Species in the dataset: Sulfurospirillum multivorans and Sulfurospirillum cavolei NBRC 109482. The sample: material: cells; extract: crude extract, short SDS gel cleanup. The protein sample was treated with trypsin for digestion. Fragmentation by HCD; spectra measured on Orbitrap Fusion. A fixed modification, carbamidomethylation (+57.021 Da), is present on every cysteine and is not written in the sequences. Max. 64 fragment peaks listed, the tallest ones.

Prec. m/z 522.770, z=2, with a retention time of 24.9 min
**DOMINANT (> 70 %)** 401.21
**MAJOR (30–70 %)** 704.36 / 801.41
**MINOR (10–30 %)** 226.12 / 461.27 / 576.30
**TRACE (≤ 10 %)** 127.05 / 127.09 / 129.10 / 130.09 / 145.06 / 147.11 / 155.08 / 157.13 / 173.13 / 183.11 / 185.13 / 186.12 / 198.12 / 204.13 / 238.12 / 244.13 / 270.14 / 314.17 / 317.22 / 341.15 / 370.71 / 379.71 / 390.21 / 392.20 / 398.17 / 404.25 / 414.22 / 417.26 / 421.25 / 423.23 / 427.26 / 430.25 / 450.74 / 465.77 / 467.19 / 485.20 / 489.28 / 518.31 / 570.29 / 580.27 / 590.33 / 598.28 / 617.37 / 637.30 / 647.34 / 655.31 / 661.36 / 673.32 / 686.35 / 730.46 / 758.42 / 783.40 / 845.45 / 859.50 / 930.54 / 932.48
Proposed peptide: GSVPGAN(deam)GSLGK - confident, 99%
PTMs: deamidation on N7 | Molecular formula: C43H73N13O17 | Calculated monoisotopic mass: 1043.5247 Da | Matched intensity: 75% | Protein match: 50S ribosomal protein L3 (SMUL_2703, A0AA86ANU7) | Location: 176-187 | Observed mass: 1043.525 Da
Peak annotations: b2-H2O 127.05; int. PG-CO 127.09; y1-H2O 129.10; y1-NH3 130.09; b2 145.06; y1 147.11; int. PG 155.08; y2-H2O 186.12; y2 204.13; b3-H2O 226.12; b3 244.13; y3 317.22; int. PGAN(deam) 341.15; y9-H2O++ 392.20; int. PGAN(deam)G 398.17; y9++ 401.21; y4 404.25; y10++ 450.74; y5 461.27; int. PGAN(deam)GS 485.20; y6 576.30; y7 647.34; y8-H2O 686.35; y8 704.36; y9-H2O 783.40; y9 801.41